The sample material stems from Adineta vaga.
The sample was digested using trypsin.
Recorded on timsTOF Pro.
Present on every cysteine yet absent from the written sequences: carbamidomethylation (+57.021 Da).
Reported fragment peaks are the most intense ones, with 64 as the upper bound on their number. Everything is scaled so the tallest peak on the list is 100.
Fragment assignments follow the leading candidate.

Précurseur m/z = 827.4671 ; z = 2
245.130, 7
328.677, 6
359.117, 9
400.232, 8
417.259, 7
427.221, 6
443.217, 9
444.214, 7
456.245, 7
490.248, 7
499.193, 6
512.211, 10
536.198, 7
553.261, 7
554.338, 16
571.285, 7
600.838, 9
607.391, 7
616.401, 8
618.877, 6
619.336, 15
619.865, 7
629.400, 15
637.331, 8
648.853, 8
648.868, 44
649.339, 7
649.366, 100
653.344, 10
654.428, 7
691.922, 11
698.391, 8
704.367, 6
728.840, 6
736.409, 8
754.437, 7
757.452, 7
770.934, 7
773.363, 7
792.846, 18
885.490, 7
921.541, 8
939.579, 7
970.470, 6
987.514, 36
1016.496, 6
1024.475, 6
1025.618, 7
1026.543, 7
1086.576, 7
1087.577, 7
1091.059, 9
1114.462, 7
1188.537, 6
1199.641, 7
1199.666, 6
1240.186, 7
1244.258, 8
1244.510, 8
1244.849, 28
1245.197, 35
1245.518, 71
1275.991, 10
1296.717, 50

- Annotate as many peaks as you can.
  y(5) 629.400 | y(6) 757.452 | y(8) 987.514 | y(9) 1086.576 | y(10) 1199.666 | y(11) 1296.717 | y(11)²⁺ 648.868 | y(13)²⁺ 770.934 | b(2) 245.130 | y(8)-NH3 970.470 | int(DDQ) 359.117 | int(LVDD) 443.217 | y(9)+i 1087.577

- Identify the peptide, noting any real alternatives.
  LMIPLVDDQIILDR
Confidence: 99%
Not ruled out: n/a